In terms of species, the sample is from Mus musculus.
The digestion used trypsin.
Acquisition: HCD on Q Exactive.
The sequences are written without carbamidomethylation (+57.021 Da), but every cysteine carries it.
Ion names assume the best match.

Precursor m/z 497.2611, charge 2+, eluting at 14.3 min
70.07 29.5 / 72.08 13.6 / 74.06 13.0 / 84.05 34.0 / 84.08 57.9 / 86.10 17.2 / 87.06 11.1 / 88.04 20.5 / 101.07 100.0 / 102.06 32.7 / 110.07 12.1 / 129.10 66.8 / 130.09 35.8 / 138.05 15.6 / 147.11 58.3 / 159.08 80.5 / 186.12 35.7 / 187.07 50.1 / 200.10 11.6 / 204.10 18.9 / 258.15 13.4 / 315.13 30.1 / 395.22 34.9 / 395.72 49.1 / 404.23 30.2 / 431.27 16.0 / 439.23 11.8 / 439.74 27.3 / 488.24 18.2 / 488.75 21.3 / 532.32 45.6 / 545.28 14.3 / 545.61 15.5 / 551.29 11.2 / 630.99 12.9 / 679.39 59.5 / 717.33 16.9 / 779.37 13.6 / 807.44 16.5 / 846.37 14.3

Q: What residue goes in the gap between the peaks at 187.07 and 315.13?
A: Peak-to-peak difference 128.06; matches glutamine (Q), residue mass 128.06.

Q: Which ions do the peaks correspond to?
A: 74.06 (immonium T), 84.05 (immonium Q-NH3), 84.08 (immonium K-NH3), 88.04 (a1), 101.07 (immonium Q), 129.10 (y1-H2O), 130.09 (y1-NH3), 147.11 (y1), 159.08 (a2), 187.07 (b2), 200.10 (int. AQ), 258.15 (y4-NH3++), 315.13 (b3), 395.22 (y6-H2O++), 395.72 (y6-NH3++), 404.23 (y6++), 431.27 (y3), 439.74 (y7++), 488.75 (precursor-NH3++), 532.32 (y4), 679.39 (y5), 807.44 (y6)

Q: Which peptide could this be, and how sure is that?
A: DAQFTQRK - confident

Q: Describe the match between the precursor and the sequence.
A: A theoretical m/z of 497.2592 puts the error at +3.7 ppm.

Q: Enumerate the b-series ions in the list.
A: b2 and b3.

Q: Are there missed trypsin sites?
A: 1, namely after R7.

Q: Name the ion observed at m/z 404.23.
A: The peak at m/z 404.23 belongs to y6++, i.e. the last 6 residues (QFTQRK), charge 2+.